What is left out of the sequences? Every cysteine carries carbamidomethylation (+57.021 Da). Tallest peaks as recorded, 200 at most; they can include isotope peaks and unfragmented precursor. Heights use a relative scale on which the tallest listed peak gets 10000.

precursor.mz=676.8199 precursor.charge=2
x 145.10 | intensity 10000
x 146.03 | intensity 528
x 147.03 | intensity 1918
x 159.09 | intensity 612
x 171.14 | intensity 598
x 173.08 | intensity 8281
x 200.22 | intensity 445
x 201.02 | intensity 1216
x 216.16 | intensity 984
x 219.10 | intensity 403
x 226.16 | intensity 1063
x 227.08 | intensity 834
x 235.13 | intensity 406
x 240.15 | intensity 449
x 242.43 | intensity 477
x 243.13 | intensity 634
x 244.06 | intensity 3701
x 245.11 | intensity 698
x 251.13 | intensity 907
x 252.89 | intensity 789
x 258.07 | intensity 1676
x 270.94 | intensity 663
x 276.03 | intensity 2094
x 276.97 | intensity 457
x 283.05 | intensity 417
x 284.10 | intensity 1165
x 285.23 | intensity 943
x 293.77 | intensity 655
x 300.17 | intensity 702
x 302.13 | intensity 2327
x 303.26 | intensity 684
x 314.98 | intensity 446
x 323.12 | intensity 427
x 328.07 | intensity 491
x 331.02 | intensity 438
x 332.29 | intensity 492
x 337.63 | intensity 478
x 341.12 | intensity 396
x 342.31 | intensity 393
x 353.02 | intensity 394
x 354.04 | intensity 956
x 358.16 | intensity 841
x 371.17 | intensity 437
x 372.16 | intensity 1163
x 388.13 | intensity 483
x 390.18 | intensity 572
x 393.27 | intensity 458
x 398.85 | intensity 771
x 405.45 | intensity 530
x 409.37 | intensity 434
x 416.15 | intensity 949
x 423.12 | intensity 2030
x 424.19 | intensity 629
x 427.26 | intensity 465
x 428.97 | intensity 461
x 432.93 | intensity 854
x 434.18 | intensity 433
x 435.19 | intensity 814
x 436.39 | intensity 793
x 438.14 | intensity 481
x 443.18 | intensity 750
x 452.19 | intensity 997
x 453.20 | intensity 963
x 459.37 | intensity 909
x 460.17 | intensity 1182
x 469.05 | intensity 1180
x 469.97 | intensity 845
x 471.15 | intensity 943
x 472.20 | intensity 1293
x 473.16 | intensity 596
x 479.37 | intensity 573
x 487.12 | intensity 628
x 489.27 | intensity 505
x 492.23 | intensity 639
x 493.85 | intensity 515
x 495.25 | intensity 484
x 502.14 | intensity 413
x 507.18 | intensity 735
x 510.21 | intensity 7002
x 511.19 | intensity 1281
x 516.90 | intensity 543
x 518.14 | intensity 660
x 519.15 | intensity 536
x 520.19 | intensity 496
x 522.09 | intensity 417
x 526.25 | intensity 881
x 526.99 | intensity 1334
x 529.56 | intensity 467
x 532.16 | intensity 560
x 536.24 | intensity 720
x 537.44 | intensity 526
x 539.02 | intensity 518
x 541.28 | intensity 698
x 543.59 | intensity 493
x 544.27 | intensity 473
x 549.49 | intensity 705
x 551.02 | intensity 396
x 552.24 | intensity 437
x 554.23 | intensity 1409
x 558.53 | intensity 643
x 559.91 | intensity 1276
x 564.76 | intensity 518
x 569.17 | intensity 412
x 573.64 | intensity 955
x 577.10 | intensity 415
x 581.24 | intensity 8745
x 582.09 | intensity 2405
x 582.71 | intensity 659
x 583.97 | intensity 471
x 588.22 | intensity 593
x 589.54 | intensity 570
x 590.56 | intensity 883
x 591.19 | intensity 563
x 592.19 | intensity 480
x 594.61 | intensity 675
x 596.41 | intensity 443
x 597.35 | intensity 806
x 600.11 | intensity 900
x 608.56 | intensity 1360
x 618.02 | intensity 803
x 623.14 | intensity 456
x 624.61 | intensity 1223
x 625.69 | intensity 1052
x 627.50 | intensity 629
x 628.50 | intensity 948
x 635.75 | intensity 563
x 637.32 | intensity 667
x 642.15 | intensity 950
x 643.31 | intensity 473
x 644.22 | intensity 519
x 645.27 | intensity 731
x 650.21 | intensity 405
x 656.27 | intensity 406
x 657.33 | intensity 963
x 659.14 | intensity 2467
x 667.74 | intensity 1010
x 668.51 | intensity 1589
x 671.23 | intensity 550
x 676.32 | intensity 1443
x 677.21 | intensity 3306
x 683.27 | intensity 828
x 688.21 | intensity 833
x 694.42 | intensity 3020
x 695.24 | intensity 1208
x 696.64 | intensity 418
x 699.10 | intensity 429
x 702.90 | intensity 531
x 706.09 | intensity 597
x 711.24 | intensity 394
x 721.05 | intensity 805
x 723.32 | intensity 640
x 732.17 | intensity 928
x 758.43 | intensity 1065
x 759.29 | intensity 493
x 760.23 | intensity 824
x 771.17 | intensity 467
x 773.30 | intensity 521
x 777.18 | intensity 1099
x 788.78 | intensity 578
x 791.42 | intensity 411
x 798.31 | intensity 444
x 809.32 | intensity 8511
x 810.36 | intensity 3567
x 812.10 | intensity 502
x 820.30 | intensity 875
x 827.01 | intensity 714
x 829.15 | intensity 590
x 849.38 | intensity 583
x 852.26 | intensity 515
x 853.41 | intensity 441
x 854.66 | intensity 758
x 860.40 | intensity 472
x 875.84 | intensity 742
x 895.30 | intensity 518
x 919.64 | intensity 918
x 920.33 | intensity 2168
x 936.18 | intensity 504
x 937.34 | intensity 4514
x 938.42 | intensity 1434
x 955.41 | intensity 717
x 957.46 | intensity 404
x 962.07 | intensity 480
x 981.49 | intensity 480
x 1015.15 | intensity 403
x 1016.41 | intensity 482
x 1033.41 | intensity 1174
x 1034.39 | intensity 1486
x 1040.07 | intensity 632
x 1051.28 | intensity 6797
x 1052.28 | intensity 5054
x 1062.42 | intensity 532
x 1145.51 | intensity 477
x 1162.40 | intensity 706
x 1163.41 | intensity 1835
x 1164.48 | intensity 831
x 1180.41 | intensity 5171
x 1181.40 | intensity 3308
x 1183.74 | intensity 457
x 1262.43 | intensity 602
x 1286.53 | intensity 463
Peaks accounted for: 147.03 is y1 +K | 276.03 is y2 +E | 423.12 is y3 +F | 510.21 is y4 +S | 581.24 is y5 +A | 694.42 is y6 +I | 809.32 is y7 +D | 937.34 is y8 +Q | 1051.28 is y9 +N | 1180.41 is y10 +E | 173.08 is b2 +TA | 302.13 is b3 +E | 416.15 is b4 +N | 659.14 is b6 +QD | 258.07 is y2-H2O | 920.33 is y8-NH3 | 1033.41 is y9-H2O | 1034.39 is y9-NH3 | 1163.41 is y10-NH3 | 284.10 is b3-H2O | 642.15 is b6-NH3 | 145.10 is a2 | 388.13 is a4 | 526.25 is y9++ or b5-H2O | 667.74 is parent-H2O++ | 424.19 is y3 M+1 | 511.19 is y4 M+1 | 582.09 is y5 M+1 | 643.31 is b6-NH3 M+1 | 695.24 is y6 M+1 | 810.36 is y7 M+1 | 938.42 is y8 M+1 | 1052.28 is y9 M+1 | 1164.48 is y10-NH3 M+1 | 1181.40 is y10 M+1
Candidate: TAENQDIASFEK (secure, 99%)
Chemical formula: C57H89N15O23
Monoisotopic mass: 1351.6256 Da
Mass error: -0.2 ppm
Explained intensity: 48%
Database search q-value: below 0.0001
Species: Filifactor alocis
Precursor neutral mass: 1351.625 Da

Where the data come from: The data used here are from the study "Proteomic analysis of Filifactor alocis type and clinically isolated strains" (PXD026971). The sample was taken from Filifactor alocis. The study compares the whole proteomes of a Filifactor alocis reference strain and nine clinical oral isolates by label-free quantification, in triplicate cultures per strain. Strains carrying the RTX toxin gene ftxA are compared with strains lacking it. Experimental condition: material: cells; medium: fastidious anaerobe agar; time: 3 days; extract: tryptic digest (PreOmics iST). The proteins were cleaved with trypsin. MS/MS on Orbitrap Fusion, fragmentation by HCD. Expect fragment mass errors of up to 0.5 m/z.